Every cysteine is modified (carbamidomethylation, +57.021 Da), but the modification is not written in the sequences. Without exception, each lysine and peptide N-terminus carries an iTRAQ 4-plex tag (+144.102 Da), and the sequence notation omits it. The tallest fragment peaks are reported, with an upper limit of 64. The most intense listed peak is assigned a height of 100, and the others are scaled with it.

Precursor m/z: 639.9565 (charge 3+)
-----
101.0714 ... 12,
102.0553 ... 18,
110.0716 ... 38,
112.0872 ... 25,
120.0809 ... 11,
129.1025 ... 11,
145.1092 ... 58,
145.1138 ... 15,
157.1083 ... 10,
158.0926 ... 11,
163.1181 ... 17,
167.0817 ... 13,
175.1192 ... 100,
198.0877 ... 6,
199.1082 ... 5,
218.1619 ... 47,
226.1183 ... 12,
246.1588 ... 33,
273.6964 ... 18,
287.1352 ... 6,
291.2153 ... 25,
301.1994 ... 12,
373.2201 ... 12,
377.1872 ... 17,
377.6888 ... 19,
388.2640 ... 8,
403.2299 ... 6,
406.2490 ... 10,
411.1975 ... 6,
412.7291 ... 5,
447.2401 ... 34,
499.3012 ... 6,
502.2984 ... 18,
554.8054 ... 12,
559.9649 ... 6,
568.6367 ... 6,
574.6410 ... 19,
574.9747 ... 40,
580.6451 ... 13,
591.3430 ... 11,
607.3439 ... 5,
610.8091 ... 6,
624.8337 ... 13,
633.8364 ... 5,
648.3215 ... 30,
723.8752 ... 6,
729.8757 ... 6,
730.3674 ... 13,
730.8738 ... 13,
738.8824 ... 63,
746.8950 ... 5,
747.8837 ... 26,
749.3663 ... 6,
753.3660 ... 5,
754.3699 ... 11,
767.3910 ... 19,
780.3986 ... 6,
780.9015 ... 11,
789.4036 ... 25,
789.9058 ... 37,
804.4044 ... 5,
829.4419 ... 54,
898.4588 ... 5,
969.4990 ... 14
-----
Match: TPGS(+79.97)RQAS(+79.97)PTEVVER - 65%; or T(+79.97)PGSRQAS(+79.97)PTEVVER - 30%
Same sequence; the site is what is uncertain.
Protein: Pumilio homolog 2 (Pum2, Q80U58)
Protein positions: 174-188
Organism: Mus musculus
Annotated peaks, assuming the first:
101.0714: immonium Q
102.0553: immonium E
112.0872: immonium R-NH3
145.1092: tag ion
157.1083: y(1)-H2O
158.0926: y(1)-NH3
175.1192: y(1)
218.1619: a(1)
246.1588: b(1)
287.1352: y(2)-NH3
403.2299: y(3)
412.7291: b(7)-H3PO4²⁺
502.2984: y(4)
829.4419: y(7)
898.4588: y(8)-H3PO4
969.4990: y(9)-H3PO4

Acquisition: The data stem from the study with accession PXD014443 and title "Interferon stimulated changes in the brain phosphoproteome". Species: Mus musculus. Experimental condition: material: primary astrocytes; extract: singly phosphorylated peptides; fraction: 2. Protease for the digest: trypsin. Spectrometer: Q Exactive.